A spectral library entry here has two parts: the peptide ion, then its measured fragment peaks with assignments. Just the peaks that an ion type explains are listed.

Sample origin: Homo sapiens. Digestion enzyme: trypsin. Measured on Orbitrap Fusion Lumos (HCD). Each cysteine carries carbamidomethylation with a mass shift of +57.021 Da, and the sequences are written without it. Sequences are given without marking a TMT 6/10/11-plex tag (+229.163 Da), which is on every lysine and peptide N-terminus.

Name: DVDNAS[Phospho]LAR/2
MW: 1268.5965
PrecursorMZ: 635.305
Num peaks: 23
158.09 21 y1-NH3
175.12 65 y1
229.13 12 y2-NH3
230.17 100 tag ion
246.16 10 y2
255.11 10 y4-NH3^2+
342.21 5 y3-NH3
345.20 50 b1
359.24 5 y3
416.27 12 a2
428.26 6 y4-H3PO4
444.27 16 b2
499.30 8 y5-H3PO4
559.29 47 b3
586.32 15 prec-H3PO4^2+
613.34 50 y6-H3PO4
645.34 6 a4
673.33 27 b4
716.38 6 a5
728.37 5 y7-H3PO4
744.37 8 b5
813.39 9 b6-H3PO4
827.44 24 y8-H3PO4
Confidence: 0.99